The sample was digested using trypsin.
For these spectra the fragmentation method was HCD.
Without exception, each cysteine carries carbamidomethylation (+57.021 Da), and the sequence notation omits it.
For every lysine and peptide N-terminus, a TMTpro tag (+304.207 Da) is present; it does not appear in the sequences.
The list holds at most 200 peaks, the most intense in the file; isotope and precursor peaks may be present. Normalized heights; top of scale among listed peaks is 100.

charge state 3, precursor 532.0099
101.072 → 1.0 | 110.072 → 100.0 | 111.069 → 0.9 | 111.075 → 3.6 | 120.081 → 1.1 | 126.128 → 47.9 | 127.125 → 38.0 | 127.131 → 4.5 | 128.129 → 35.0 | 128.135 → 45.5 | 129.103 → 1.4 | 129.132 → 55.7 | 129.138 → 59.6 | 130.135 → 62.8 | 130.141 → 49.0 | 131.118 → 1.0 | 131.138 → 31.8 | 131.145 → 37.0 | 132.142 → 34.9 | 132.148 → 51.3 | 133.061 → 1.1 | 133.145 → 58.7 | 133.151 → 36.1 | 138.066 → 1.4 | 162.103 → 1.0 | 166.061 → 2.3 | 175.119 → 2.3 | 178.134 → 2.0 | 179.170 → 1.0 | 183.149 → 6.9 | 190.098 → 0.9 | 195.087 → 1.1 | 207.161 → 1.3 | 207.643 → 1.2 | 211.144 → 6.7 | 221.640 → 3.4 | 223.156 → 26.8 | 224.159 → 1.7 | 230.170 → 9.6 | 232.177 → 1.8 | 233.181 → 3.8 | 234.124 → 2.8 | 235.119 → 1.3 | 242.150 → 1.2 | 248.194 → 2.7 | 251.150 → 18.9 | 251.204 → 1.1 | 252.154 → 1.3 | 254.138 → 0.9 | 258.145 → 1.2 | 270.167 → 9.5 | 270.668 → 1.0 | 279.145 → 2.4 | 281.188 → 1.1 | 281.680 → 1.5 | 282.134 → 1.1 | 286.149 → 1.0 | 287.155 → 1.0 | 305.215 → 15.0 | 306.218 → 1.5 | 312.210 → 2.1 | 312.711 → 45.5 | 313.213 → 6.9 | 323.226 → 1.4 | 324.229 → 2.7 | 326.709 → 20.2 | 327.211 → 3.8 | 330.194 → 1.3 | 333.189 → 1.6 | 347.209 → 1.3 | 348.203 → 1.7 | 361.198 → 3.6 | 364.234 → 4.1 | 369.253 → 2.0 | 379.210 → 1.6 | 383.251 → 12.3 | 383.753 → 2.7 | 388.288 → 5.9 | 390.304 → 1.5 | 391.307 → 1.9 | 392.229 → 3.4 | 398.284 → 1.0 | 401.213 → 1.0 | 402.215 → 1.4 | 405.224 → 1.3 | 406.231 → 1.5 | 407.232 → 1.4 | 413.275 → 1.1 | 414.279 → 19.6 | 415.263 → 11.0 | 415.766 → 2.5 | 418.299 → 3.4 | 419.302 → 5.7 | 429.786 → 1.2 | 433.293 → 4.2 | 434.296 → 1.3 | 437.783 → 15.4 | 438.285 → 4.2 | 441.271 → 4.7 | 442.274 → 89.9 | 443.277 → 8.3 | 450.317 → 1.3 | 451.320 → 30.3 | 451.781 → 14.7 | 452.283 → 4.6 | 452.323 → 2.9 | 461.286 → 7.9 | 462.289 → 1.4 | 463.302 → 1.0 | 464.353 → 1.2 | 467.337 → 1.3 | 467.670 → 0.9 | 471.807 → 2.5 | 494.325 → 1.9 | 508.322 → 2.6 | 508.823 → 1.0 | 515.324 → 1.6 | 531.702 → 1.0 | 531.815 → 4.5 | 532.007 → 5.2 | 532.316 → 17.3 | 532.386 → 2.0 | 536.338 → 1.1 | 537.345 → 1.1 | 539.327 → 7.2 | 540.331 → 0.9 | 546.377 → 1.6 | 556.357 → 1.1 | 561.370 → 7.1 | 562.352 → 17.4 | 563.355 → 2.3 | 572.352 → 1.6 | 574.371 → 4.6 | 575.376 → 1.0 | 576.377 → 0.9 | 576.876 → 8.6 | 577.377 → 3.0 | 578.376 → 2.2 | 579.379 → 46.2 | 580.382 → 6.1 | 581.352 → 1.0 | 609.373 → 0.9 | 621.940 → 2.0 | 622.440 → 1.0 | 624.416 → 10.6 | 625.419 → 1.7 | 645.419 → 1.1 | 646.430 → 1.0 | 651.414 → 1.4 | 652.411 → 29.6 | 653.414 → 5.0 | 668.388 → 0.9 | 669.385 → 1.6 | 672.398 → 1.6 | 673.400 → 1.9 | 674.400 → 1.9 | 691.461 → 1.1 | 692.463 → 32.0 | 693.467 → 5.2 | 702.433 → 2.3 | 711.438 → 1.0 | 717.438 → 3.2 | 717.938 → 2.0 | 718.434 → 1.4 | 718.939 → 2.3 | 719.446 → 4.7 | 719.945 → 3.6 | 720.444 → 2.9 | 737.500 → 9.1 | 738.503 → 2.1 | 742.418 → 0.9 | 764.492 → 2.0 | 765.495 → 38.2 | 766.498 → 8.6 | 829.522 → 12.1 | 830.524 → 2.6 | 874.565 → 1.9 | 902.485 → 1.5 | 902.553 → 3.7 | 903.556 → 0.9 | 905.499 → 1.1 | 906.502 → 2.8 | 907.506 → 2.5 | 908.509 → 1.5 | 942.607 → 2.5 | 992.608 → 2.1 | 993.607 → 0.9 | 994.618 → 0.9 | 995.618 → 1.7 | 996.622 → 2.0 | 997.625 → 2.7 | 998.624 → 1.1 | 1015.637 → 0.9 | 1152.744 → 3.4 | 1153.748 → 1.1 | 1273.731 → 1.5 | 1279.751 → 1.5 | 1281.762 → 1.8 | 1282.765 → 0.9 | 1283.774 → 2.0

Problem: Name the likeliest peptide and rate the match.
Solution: {"HPLLHIQK": "99%"}

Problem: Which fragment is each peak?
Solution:
  110.072 immonium H
  442.274 b(1)
  130.135 reporter ion
  129.138 reporter ion
  133.145 reporter ion
  129.132 reporter ion
  132.148 reporter ion
  130.141 reporter ion
  126.128 reporter ion
  579.379 y(2)
  128.135 reporter ion
  765.495 b(4)
  127.125 reporter ion
  131.145 reporter ion
  133.151 reporter ion
  128.129 reporter ion
  132.142 reporter ion
  692.463 y(3)
  131.138 reporter ion
  451.320 y(1)
  652.411 b(3)
  223.156 int LH-CO
  326.709 b(3)++
  414.279 a(1)
  251.150 int LH
  562.352 y(2)-NH3
  305.215 whole tag
  451.781 b(5)++
  383.251 b(4)++
  829.522 y(4)
  415.263 y(4)++
  624.416 a(3)
  270.167 b(2)++
  737.500 a(4)
  576.876 y(7)++
  766.498 b(4) iso1
  443.277 b(1) iso1
  461.286 int PLLH
  539.327 b(2)
  561.370 y(2)-H2O
  183.149 int PL-CO
  211.144 int PL
  580.382 y(2) iso1
  693.467 y(3) iso1
  532.007 prec+++
  653.414 b(3) iso1
  452.283 b(5)++ iso1
  574.371 int PLLHI
  127.131 reporter ion
  364.234 int LLH
  327.211 b(3)++ iso1
  902.553 b(5)
  111.075 immonium H iso1
  221.640 b(1)++
  1152.744 y(7)
  577.377 y(7)++ iso1
  452.323 y(1) iso1
  324.229 int PLL
  383.753 b(4)++ iso1
  997.625 b(6)-H2O
  830.524 y(4) iso1
  508.322 b(6)++
  415.766 y(4)++ iso1
  471.807 y(5)++
  942.607 y(5)
  563.355 y(2)-NH3 iso1
  702.433 int PLLHIQ
  738.503 a(4) iso1
  874.565 a(5)
  224.159 int LH-CO iso1
  625.419 a(3) iso1
  379.210 int HIQ
  572.352 b(7)++
  281.680 y(2)-NH3++
  306.218 whole tag iso1
  462.289 int PLLH iso1
  252.154 int LH iso1
  242.150 int IQ
  998.624 b(6)-H2O iso1
  1153.748 y(7) iso1
  508.823 b(6)++ iso1
  575.376 int PLLHI iso1
  101.072 immonium Q
  270.668 b(2)++ iso1
  540.331 b(2) iso1
  903.556 b(5) iso1
  1015.637 b(6)

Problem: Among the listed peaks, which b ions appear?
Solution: b1, b2, b3, b4, b5, b6 and b7.